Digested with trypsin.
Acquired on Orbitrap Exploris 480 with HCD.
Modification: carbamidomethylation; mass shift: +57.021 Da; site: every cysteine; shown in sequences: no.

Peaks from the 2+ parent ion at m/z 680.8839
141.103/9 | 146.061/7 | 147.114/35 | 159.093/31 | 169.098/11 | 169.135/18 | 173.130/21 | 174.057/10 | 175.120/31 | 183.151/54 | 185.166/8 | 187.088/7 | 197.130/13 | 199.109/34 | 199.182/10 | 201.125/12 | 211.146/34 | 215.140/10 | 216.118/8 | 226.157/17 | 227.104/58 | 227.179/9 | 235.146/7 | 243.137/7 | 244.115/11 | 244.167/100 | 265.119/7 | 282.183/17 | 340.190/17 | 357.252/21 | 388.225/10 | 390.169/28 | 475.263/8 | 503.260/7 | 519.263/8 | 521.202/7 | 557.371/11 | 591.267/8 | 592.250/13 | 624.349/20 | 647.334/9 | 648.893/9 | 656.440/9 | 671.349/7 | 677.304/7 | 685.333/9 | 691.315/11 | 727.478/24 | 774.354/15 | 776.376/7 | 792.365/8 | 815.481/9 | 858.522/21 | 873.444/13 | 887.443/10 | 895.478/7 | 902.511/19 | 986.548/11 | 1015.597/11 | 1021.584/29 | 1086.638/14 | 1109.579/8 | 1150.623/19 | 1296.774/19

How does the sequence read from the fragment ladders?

Neutral mass 1359.753 Da (precursor m/z 680.8839, 2+).

y series (read from the C-terminus; start 19.018, water plus a proton):
y1 147.114: +128.096 = K
y2 244.167: +97.053 = P
y3 357.252: +113.085 = L/I
y5 557.371: +200.119 = a gap, perhaps L/I + S, or T + V
y6 656.440: +99.069 = V
y7 727.478: +71.038 = A
y8 858.522: +131.044 = M
y9 1021.584: +163.062 = Y
y10 1150.623: +129.039 = E
What is left from the last y ion to MH+: 210.14 = a gap, perhaps L/I + P

Take a proton (1.007) as the start and read the b series from the N-terminus:
b2 211.146: +210.139 = a gap, perhaps L/I + P
b3 340.190: +129.044 = E
b4 503.260: +163.070 = Y

From these steps alone: <gap 210.139>EYMAV<gap 200.119>LPK. L stands for leucine or isoleucine, which have the same mass.

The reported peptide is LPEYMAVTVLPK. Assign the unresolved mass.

LP weighs 210.137, for the gap of 210.139.
TV weighs 200.116, for the gap of 200.119.
The whole peptide comes to 1359.747 Da, against 1359.753 measured.

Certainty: 0.99
Ion assignments:
- y2, 244.167
- a2, 183.151
- y1, 147.114
- b2, 211.146
- y9, 1021.584
- internal PEY, 390.169
- y7, 727.478
- y3, 357.252
- y8, 858.522
- y11++, 624.349
- y10, 1150.623
- b3, 340.190
- y2-H2O, 226.157
- internal PEYMA, 592.250
- internal PEYMAV, 691.315
- y5, 557.371
- b8-H2O, 887.443
- y6, 656.440
- a4, 475.263
- b4, 503.260